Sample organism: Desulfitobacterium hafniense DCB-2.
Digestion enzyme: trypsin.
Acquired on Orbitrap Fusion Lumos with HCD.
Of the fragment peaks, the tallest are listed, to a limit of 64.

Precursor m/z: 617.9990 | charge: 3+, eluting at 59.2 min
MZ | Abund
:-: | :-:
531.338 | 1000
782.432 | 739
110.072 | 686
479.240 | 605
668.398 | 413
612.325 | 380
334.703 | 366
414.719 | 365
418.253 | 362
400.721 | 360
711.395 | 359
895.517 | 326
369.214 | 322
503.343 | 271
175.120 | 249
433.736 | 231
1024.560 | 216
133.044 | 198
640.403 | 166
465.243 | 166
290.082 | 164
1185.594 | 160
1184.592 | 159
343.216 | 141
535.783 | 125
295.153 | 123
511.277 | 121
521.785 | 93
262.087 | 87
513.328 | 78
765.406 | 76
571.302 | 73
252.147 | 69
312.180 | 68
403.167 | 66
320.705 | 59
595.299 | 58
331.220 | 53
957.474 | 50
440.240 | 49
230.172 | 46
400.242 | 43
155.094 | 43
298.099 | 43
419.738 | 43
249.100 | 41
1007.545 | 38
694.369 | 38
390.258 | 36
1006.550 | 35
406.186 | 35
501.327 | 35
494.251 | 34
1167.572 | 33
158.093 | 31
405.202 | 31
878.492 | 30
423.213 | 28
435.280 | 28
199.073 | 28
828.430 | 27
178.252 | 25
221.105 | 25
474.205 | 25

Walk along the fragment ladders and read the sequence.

At charge 3+, a precursor m/z of 617.9990 gives a neutral mass of 1850.975 Da.

y series | from C-terminus | start H2O + H+ (19.018):
y1 175.120: +156.102 = R
y2 312.180: +137.060 = H
y3 440.240: +128.060 = Q
y4 511.277: +71.037 = A
y5 612.325: +101.048 = T
y6 711.395: +99.070 = V
y7 782.432: +71.037 = A
y8 895.517: +113.085 = L/I
y9 1024.560: +129.043 = E
y10 1184.592: +160.032 = C(+57.02)
From: last y ion; to: whole peptide (MH+); difference: 667.39 = residues left unassigned

Stepping through the b ions from the N-terminus, beginning from a proton (1.007):
b1 331.220: +330.213 = T with the terminal +229.16
b2 418.253: +87.033 = S
b3 531.338: +113.085 = L/I
b4 668.398: +137.060 = H
b5 828.430: +160.032 = C(+57.02)
b6 957.474: +129.044 = E

Peptide match (tmt)-TSLHC(cam)EIAVTAQHR; calc. mass 1850.962 Da. Note that the steps do not separate L from I.

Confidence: 0.99
Peaks accounted for: b3 = 531.34 | y7 = 782.43 | imm. H = 110.07 | b6^2 = 479.24 | b4 = 668.40 | y5 = 612.33 | b4^2 = 334.70 | b5^2 = 414.72 | b2 = 418.25 | y6 = 711.40 | y8 = 895.52 | a3 = 503.34 | y1 = 175.12 | y9 = 1024.56 | imm. C(cam) = 133.04 | a4 = 640.40 | C(cam)E internal = 290.08 | y10+i = 1185.59 | y10 = 1184.59 | b7^2 = 535.78 | y2-NH3 = 295.15 | y4 = 511.28 | C(cam)E-CO internal = 262.09 | b3-H2O = 513.33 | y7-NH3 = 765.41 | b8^2 = 571.30 | y2 = 312.18 | C(cam)EI internal = 403.17 | y5-NH3 = 595.30 | b1 = 331.22 | b6 = 957.47 | y3 = 440.24 | whole tag = 230.17 | b2-H2O = 400.24 | HC(cam) internal = 298.10 | y9-H2O+i = 1007.55 | y6-NH3 = 694.37 | a2 = 390.26 | y9-H2O = 1006.55 | y4-NH3 = 494.25 | y10-NH3 = 1167.57 | y1-NH3 = 158.09 | y8-NH3 = 878.49 | y3-NH3 = 423.21 | b5 = 828.43 | C(cam)EIA internal = 474.21